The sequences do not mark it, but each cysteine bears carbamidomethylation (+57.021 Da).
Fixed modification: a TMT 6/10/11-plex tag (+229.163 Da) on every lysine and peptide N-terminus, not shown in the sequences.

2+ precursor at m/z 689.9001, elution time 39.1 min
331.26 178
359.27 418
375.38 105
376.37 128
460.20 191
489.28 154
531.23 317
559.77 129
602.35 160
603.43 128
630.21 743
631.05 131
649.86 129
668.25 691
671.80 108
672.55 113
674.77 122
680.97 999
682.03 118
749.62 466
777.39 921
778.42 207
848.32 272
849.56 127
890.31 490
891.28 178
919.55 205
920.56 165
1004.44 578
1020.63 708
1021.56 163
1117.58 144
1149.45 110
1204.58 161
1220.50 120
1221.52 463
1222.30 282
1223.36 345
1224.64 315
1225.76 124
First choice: ETAVFINISR [confident, 99%]
Chemical formula: C59[13C]4H104N15[15N]O18
Mass error: +2.7 ppm
Explained intensity: 68%
Protein: Glyoxylate reductase/hydroxypyruvate reductase (GRHPR, Q9UBQ7)
Matched peaks: 331.26 [a1], 359.27 [b1], 375.38 [y3 or y6^2+], 460.20 [b2], 489.28 [y4], 531.23 [b3], 602.35 [y5], 630.21 [b4], 631.05 [b4 isotope], 680.97 [prec-18^2+], 749.62 [y6], 777.39 [b5], 778.42 [b5 isotope], 848.32 [y7], 890.31 [b6], 891.28 [b6 isotope], 919.55 [y8], 1004.44 [b7], 1020.63 [y9], 1021.56 [y9 isotope], 1117.58 [b8], 1204.58 [b9]

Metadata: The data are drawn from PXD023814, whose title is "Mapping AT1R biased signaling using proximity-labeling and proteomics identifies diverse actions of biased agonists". Organism: Homo sapiens. For digestion, trypsin was used. These are CID spectra. The fragment scans are low resolution (about ±0.5 m/z).